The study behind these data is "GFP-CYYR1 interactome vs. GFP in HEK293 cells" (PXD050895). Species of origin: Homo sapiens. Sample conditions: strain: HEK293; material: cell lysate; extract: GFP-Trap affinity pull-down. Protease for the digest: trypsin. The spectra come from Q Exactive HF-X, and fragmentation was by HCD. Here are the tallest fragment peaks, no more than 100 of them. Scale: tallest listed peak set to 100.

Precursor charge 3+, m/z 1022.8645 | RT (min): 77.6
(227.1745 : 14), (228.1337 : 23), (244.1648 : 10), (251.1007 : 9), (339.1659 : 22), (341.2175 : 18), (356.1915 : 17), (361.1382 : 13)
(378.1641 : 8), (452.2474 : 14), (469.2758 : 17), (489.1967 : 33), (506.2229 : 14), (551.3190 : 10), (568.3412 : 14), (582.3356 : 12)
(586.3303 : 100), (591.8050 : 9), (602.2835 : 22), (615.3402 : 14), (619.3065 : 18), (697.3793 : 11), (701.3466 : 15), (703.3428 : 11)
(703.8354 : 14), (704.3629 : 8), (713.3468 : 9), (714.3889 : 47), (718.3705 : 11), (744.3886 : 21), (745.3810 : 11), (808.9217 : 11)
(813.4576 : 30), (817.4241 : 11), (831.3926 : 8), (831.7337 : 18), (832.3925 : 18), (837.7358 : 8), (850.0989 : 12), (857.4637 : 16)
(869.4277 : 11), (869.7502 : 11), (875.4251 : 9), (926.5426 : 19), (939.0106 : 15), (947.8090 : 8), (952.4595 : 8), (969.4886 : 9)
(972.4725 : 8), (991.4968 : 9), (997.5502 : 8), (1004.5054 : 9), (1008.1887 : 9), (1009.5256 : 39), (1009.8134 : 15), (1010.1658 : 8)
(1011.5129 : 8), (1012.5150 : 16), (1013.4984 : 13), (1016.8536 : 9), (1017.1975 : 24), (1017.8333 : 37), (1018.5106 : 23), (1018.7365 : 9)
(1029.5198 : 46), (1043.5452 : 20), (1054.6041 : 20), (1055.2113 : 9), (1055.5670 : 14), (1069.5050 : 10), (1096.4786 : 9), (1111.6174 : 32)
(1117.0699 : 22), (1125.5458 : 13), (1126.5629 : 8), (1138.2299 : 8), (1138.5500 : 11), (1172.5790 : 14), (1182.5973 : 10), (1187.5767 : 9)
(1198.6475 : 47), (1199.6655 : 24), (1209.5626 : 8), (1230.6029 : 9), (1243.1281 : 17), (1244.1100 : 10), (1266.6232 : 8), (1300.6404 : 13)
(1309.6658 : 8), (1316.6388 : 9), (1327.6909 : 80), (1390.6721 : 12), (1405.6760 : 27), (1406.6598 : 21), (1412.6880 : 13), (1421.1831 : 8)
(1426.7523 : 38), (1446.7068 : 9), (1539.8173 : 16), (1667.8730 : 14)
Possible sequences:
* LLYEANLPENFRRPQTDQAVEFFIR (confidence 0.90)
Calculated mass: 3065.5723 Da
Precursor mass error: -0.2 ppm
Explained intensity: 15%
Source protein: Stromal membrane-associated protein 1 (SMAP1, Q8IYB5)
Protein positions: 96-120
Observed mass: 3065.572 Da
Order not fixed by the main ion series: Y3-N6, L7-E9, N10-R13, Q15-D17, Q18-V20, F23-R25
Assignments:
227.1745: b2
356.1915: y5++
582.3356: y4
704.3629: b6
808.9217: b13++
857.4637: b14++
1012.5150: y16++
1016.8536: precursor-H2O+++
1017.1975: precursor-NH3+++
1029.5198: b17++
1043.5452: b9
1117.0699: y18-NH3++
1230.6029: y20-NH3++
1243.1281: b21++
1316.6388: b22++